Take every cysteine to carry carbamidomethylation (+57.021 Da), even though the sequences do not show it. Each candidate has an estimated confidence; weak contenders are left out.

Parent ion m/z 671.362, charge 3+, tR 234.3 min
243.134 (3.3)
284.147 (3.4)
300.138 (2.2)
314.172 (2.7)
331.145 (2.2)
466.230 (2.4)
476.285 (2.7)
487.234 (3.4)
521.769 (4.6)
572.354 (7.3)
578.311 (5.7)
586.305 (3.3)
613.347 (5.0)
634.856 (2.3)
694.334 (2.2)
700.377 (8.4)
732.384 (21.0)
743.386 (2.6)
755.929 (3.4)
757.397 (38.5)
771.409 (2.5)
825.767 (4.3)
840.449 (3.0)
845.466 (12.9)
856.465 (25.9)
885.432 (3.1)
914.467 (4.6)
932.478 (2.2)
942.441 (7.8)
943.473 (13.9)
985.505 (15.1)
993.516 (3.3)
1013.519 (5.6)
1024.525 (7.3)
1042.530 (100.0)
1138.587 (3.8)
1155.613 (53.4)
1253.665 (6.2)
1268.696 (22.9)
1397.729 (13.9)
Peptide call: LSTEALELLGEVGSHTSLR (secure)
Modified residues: none
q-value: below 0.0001
Source protein: RuvB-like helicase (BN1205_070360, B6KS88)
Residues: 422-440
Order not fixed by the main ion series: L1-L6, T16-R19
Fragment annotation:
243.134 (3.3) "int LE"
284.147 (3.4) "?"
300.138 (2.2) "?"
314.172 (2.7) "int EAL"
331.145 (2.2) "?"
466.230 (2.4) "?"
476.285 (2.7) "y4"
487.234 (3.4) "?"
521.769 (4.6) "y10++"
572.354 (7.3) "?"
578.311 (5.7) "y11++"
586.305 (3.3) "?"
613.347 (5.0) "y5"
634.856 (2.3) "y12++"
694.334 (2.2) "?"
700.377 (8.4) "y6"
732.384 (21.0) "?"
743.386 (2.6) "?"
755.929 (3.4) "?"
757.397 (38.5) "y7"
771.409 (2.5) "?"
825.767 (4.3) "?"
840.449 (3.0) "?"
845.466 (12.9) "?"
856.465 (25.9) "y8"
885.432 (3.1) "?"
914.467 (4.6) "?"
932.478 (2.2) "?"
942.441 (7.8) "?"
943.473 (13.9) "?"
985.505 (15.1) "y9"
993.516 (3.3) "?"
1013.519 (5.6) "?"
1024.525 (7.3) "y10-H2O"
1042.530 (100.0) "y10"
1138.587 (3.8) "?"
1155.613 (53.4) "y11"
1253.665 (6.2) "?"
1268.696 (22.9) "y12"
1397.729 (13.9) "y13"

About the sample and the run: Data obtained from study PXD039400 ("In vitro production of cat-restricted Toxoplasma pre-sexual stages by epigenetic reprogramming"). Species in the dataset: Homo sapiens and Toxoplasma gondii RH. Sample conditions: strain: RH AP2XII-1 mAID / AP2XI-2 mAID; material: infected human foreskin fibroblast cells; genotype: AP2XII-1 and AP2XI-2 conditional double knockdown (auxin-inducible degron); treatment: indole-3-acetic acid (AP2 depletion); time: 48 h; medium: DMEM with 10% fetal bovine serum. Protein digestion was performed with trypsin. MS used: Q Exactive HF.